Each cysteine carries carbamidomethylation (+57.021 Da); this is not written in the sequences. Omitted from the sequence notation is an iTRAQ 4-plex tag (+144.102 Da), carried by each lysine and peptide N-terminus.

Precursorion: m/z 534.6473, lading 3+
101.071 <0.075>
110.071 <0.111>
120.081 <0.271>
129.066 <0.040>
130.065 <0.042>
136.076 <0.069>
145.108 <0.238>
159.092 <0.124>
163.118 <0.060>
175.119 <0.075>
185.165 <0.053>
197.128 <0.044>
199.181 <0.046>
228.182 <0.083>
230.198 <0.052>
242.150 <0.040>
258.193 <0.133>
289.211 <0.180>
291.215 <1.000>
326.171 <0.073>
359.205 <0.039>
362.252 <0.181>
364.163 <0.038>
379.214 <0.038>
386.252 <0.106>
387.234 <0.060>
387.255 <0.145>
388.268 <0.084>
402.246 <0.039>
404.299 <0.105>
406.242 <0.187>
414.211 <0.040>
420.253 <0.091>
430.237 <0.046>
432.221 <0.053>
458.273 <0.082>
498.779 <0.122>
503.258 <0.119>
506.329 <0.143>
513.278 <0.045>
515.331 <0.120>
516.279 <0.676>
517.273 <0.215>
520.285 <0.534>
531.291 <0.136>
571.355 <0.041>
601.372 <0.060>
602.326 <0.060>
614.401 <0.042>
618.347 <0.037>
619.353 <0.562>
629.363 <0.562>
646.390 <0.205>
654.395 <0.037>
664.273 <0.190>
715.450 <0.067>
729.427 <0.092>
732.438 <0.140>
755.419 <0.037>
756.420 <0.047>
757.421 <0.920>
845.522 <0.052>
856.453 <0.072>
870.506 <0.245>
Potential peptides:
- IEELQLIVNDK	high
Mods: only the fixed ones
Elemental formula: C66[13C]6H124N16[15N]2O22
Calculated monoisotopic mass: 1600.9280 Da
Mass error: -4.9 ppm
Intensity explained: 60%
Cleavages seen: 10 of 10
Observed mass: 1600.920 Da
Interpreted peaks: y1 at 291.22; y2 at 406.24; y3 at 520.29; y4 at 619.35; y5 at 732.44; y6 at 845.52; b1 at 258.19; b2 at 387.23; b3 at 516.28; b4 at 629.36; b5 at 757.42; b6 at 870.51; y3-17 at 503.26; y4-17 at 602.33; a1 at 230.20; a4 at 601.37; a5 at 729.43; int LQ at 242.15; immonium Q at 101.07; intact tag at 145.11

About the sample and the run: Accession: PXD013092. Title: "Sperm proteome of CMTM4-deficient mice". The sample comes from Mus musculus. The sample: material: sperm; itraq mix: Cmtm4 knockout and wild type. The proteins were cleaved with trypsin. Which instrument? Q Exactive.